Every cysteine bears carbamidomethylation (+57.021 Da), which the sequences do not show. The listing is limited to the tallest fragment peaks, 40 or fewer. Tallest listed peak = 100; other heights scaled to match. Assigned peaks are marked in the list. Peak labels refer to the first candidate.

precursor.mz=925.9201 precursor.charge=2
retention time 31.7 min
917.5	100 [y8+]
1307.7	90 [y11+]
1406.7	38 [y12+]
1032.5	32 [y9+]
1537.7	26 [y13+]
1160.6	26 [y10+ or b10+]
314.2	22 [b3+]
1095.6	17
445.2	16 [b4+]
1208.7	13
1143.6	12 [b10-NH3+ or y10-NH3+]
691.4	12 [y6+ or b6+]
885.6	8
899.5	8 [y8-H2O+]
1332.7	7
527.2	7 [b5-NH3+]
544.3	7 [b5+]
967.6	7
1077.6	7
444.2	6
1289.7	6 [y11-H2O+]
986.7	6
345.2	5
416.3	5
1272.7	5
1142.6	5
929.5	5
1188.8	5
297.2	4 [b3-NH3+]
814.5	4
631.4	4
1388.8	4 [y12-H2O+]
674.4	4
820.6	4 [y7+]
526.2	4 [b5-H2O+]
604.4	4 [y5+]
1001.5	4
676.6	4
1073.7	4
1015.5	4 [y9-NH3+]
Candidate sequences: {"NAQMVFQDPESSLNDR": "99%"}
Formula: C76H119N23O29S
Calculated monoisotopic mass: 1849.8265 Da
Intensity explained: 77%
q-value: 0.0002
Observed mass: 1849.826 Da

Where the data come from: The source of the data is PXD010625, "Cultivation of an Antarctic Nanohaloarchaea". Recorded for this sample: run type: fraction series; organism: Candidatus Nanohaloarchaeum antarcticus with Halorubrum lacusprofundi (enrichment co-culture); material: cells (whole cell protein extract); extract: SDS-PAGE gel slice, in-gel trypsin digest; fraction: gel slice 52-95 kDa. The enzyme used for digestion was trypsin. MS used: Orbitrap Fusion Lumos. Fragment tolerance: 0.5 m/z.